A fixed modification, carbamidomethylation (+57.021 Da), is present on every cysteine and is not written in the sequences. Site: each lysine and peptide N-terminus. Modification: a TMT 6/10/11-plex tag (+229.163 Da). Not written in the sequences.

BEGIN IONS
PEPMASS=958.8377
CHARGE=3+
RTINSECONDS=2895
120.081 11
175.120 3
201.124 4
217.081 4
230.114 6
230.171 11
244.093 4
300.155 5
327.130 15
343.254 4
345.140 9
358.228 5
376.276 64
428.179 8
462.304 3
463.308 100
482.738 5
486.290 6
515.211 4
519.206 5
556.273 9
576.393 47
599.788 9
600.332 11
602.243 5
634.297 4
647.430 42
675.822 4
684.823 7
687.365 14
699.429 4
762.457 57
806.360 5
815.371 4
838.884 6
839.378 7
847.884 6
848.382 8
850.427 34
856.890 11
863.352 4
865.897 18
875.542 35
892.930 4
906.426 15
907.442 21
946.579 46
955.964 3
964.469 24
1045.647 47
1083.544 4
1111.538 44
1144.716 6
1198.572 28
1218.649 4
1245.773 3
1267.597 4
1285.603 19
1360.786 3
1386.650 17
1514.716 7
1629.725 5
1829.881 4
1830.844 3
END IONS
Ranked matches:
1. QQNSYGGFSSTQDTVVALDALSK 0.99
Molecular formula: C119[13C]8H202N30[15N]2O43 | Monoisotopic mass: 2873.4813 Da | Cleavages seen: 22 of 22 | Measured neutral mass: 2873.491 Da | Stretches of unproven order: none
Annotated peaks:
  120.081 immonium F
  201.124 int(TV)
  217.081 int(DT)
  230.114 int(TQ)
  230.171 intact tag
  244.093 int(QD)
  300.155 int(ALD)
  327.130 int(TQD-H2O)
  345.140 int(TQD)
  358.228 b1
  376.276 y1
  463.308 y2
  486.290 b2
  576.393 y3
  600.332 b3
  647.430 y4
  687.365 b4
  762.457 y5
  850.427 b5
  875.542 y6
  907.442 b6
  946.579 y7
  964.469 b7
  1045.647 y8
  1083.544 a8
  1111.538 b8
  1144.716 y9
  1198.572 b9
  1245.773 y10
  1267.597 b10-H2O
  1285.603 b10
  1360.786 y11
  1386.650 b11
  1514.716 b12
  1629.725 b13

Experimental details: Source organism: Rattus norvegicus. Sample details: material: adenohypophysis; multiplexed conditions: negative control and GnRH (gonadorelin) treated. Cleaved with trypsin. MS instrument: Q Exactive HF | fragmentation: HCD.